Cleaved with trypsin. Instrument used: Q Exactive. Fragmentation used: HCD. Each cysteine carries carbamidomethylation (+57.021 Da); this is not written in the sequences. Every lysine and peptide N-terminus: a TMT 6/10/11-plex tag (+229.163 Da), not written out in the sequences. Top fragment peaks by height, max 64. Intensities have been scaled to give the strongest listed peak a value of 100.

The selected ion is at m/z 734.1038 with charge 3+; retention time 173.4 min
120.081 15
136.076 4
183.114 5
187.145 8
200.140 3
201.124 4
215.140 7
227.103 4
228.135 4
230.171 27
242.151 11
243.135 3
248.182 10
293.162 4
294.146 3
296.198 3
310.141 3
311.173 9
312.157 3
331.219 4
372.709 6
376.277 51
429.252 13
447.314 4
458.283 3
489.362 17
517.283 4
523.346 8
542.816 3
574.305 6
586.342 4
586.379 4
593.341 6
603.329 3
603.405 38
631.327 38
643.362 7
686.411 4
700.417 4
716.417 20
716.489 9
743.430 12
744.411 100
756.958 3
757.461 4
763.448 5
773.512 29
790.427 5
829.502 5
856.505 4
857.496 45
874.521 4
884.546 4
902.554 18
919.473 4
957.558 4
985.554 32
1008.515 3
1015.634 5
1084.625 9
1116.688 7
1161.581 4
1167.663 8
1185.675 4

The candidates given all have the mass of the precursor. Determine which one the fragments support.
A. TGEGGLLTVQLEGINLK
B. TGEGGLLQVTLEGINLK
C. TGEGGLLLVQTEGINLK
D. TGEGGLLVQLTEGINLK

B

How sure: very strong, 99%
Fragment assignments:
744.411: b6
376.277: y1
857.496: b7
603.405: y3
631.327: b5
985.554: b8
773.512: y5
230.171: cleaved tag
716.417: a6
902.554: y6
489.362: y2
242.151: int(LQ)
716.489: y4
1084.625: b9
187.145: int(TL-CO)
1167.663: b10-H2O
215.140: int(TL)
1116.688: y8
574.305: b4
1015.634: y7
829.502: a7
183.114: int(VT-H2O)
517.283: b3
957.558: a8
884.546: y6-H2O
228.135: int(QV)
586.379: y3-NH3
201.124: int(VT)
1185.675: b10
331.219: b1
200.140: int(QV-CO)
243.135: int(LE)
603.329: a5